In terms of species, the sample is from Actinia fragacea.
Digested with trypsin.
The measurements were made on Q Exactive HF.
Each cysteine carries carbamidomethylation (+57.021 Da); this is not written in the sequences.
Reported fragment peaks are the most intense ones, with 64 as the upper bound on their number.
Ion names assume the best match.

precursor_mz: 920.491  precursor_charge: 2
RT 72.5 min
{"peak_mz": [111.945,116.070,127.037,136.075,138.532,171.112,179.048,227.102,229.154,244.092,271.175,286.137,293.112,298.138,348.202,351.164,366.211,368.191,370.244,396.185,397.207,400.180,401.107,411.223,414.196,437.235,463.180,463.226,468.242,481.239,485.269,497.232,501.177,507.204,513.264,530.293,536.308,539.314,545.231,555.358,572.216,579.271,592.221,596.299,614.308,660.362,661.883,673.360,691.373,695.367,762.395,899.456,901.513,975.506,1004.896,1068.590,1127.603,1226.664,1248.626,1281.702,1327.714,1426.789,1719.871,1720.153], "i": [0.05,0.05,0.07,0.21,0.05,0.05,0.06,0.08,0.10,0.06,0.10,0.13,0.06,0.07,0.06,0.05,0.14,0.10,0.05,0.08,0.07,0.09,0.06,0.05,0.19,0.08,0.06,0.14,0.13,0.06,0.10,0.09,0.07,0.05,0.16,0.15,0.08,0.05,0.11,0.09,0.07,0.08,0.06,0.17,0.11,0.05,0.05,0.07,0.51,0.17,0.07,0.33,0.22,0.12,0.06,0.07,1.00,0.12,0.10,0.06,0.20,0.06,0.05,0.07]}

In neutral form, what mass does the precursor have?
1838.967 Da, where the mass equals 2 times (m/z − 1.00728).

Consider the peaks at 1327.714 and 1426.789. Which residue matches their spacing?
Gap of 99.075 observed, consistent with residue mass 99.068 for valine (V).

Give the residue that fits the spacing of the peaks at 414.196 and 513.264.
Gap 99.068: valine (V), residue mass 99.068.

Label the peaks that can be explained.
* 229.154 = y2
* 366.211 = y3
* 481.239 = y4
* 691.373 = y6
* 901.513 = y8
* 1127.603 = y10
* 1226.664 = y11
* 1327.714 = y12
* 1426.789 = y13
* 414.196 = b5
* 513.264 = b6
* 614.308 = b7
* 348.202 = y3-18
* 463.226 = y4-18
* 673.360 = y6-18
* 396.185 = b5-18
* 596.299 = b7-18
* 695.367 = b8-18
* 485.269 = a6
* 171.112 = int(GL)
* 227.102 = int(PE)
* 286.137 = int(GLD)
* 437.235 = int(PEPI)
* 536.308 = int(PIPLD)

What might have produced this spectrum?
GAGLDVTVPEPIPLDHPL
Confidence: probable
Alternative assignments: none

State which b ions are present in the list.
b5, b6 and b7.